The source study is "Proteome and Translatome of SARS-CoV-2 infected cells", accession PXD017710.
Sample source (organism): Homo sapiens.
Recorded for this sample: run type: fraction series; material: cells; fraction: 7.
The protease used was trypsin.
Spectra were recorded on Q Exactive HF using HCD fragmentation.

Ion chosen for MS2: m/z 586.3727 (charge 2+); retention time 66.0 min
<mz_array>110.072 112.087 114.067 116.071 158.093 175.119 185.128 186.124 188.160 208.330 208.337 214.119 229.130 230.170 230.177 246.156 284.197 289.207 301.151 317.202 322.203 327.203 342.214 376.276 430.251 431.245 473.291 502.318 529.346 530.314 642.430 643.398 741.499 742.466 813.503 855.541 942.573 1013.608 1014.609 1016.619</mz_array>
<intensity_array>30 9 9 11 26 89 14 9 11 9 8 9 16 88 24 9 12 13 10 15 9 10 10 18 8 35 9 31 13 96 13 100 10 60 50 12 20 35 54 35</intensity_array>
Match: (tmt)-SNVIVALAR [high]
Modified residues: a TMT 6/10/11-plex tag on the N-terminus; Molecular formula: C49[13C]4H95N14[15N]O14; Calculated monoisotopic mass: 1170.7287 Da; Matched intensity: 71%; Bonds covered: 8 of 8; Protein: Sortilin-related receptor (SORL1, Q92673); Protein's organism: Homo sapiens; Neutral mass: 1170.731 Da
Annotated peaks:
- 175.12: y1
- 246.16: y2
- 529.35: y5
- 642.43: y6
- 741.50: y7
- 855.54: y8
- 317.20: b1
- 431.25: b2
- 530.31: b3
- 643.40: b4
- 742.47: b5
- 813.50: b6
- 158.09: y1-17
- 229.13: y2-17
- 342.21: y3-17
- 289.21: a1
- 502.32: a3
- 185.13: int AL
- 186.12: int NV-28
- 214.12: int NV
- 284.20: int IVA
- 327.20: int NVI
- 112.09: imm. R-17
- 230.17: intact tag